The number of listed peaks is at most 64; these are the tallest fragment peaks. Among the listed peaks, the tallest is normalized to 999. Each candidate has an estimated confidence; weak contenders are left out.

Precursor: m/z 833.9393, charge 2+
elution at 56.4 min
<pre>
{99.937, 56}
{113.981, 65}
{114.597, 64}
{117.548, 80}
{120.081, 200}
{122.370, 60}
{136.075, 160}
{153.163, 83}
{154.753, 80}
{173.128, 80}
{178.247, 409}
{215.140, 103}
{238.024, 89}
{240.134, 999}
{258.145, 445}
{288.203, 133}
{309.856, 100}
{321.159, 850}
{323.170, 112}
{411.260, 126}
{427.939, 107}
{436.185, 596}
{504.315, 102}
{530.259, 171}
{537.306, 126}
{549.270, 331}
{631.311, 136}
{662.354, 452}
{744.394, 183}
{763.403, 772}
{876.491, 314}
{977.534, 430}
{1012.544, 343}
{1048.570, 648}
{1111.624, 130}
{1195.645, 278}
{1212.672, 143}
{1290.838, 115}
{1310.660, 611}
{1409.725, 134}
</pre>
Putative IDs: {"GSIVDFATLTLIDC[+71.0371]K": "75%"}
Measured neutral mass: 1665.864 Da
Identified fragments:
  321.159 y2
  436.185 y3
  549.270 y4
  662.354 y5
  763.403 y6
  876.491 y7
  977.534 y8
  1048.570 y9
  1195.645 y10
  1310.660 y11
  1409.725 y12
  258.145 b3
  240.134 b3-H2O
  215.140 internal TL
  120.081 Imm-F

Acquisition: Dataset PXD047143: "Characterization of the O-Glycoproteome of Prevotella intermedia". Origin (species): Prevotella intermedia ATCC 25611 = DSM 20706. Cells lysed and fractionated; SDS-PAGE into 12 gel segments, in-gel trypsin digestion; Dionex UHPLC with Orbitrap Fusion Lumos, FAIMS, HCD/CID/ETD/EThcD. The sample: strain: ATCC 25611. The proteins had been digested by trypsin. Spectra from Orbitrap Fusion Lumos.